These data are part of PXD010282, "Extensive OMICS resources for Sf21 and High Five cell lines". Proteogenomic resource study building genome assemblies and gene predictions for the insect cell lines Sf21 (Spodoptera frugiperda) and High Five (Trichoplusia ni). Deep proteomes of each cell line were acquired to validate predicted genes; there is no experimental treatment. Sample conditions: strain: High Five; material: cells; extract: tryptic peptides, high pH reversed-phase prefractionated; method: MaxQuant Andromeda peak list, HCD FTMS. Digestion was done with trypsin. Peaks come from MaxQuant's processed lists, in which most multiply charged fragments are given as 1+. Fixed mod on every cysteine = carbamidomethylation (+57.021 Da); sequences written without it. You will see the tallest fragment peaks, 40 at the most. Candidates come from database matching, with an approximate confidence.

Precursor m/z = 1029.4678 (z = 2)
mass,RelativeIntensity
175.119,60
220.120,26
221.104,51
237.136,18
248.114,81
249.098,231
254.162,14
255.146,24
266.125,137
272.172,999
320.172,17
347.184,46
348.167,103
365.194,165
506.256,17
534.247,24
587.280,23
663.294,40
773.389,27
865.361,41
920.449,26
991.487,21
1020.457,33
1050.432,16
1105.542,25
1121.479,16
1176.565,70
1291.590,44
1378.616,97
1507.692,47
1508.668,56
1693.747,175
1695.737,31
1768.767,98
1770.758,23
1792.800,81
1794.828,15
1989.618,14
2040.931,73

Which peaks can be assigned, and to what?
175.119 [y1 +R]; 272.172 [y2 +P]; 587.280 [y5 +AED]; 773.389 [y7 +SV]; 920.449 [y8 +F]; 991.487 [y9 +A]; 1105.542 [y10 +N]; 1176.565 [y11 +A]; 1291.590 [y12 +D]; 1378.616 [y13 +S]; 1693.747 [y15 +WE]; 1792.800 [y16 +V]; 266.125 [b2 +QH]; 365.194 [b3 +V]; 254.162 [y2-H2O]; 255.146 [y2-NH3]; 248.114 [b2-H2O]; 249.098 [b2-NH3]; 347.184 [b3-H2O]; 348.167 [b3-NH3]; 534.247 [b4-NH3]; 663.294 [b5-NH3]; 1050.432 [b9-NH3]; 1121.479 [b10-NH3]; 1768.767 [b16-H2O]; 1020.457 [parent-H2O²⁺]; 237.136 [int. HV]

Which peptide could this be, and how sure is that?
QHVWESDANAFSVAEDPR (0.99)

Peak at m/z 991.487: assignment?
Peak m/z 991.487 -> y9: the last 9 residues (AFSVAEDPR), charge 1+.